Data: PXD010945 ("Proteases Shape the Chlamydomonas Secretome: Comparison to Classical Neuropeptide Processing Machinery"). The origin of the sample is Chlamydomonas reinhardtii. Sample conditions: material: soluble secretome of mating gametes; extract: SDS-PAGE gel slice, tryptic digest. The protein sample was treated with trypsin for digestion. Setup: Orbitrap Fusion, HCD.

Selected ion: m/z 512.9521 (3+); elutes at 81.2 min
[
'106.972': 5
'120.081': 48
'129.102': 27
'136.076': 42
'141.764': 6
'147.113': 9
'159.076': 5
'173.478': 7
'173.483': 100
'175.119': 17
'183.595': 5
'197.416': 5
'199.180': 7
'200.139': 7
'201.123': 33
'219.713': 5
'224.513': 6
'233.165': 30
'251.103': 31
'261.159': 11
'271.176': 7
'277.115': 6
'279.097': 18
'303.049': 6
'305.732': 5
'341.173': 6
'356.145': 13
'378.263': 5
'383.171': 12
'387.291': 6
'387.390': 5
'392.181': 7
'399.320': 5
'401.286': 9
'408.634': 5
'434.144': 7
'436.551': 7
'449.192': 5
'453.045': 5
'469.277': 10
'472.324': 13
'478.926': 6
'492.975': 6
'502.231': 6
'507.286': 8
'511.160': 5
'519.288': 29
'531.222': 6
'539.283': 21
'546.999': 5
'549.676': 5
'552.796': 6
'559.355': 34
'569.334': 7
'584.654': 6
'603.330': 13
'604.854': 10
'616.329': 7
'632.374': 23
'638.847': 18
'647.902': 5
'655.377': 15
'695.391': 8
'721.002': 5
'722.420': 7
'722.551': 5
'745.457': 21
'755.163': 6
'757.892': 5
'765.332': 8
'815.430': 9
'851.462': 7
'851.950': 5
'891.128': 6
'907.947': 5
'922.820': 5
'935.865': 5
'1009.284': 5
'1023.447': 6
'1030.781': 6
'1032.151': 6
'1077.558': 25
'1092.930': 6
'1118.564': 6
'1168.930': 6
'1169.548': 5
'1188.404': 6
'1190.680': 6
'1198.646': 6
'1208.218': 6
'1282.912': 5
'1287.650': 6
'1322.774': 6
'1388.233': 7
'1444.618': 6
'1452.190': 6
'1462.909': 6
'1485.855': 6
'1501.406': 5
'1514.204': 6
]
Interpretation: FLAKPEEYSALIR (0.99)
Chemical formula: C72H113N17O20 | Intensity explained: 31% | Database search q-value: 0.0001 | Protein: chorismate mutase (CHLRE_03g155200v5, A8J7L1) | Taxon: Chlamydomonas reinhardtii | Order taken from the database: P5-E6
Interpreted peaks: 175.12: y1, 401.29: y3, 472.32: y4, 559.36: y5, 722.42: y6, 851.46: y7, 1077.56: y9, 539.28: y9²⁺, 603.33: y10²⁺, 638.85: y11²⁺, 695.39: y12²⁺, 261.16: b2, 815.43: b7, 271.18: y2-NH3, 233.17: a2, 356.15: int(PEE), 120.08: immonium F, 136.08: immonium Y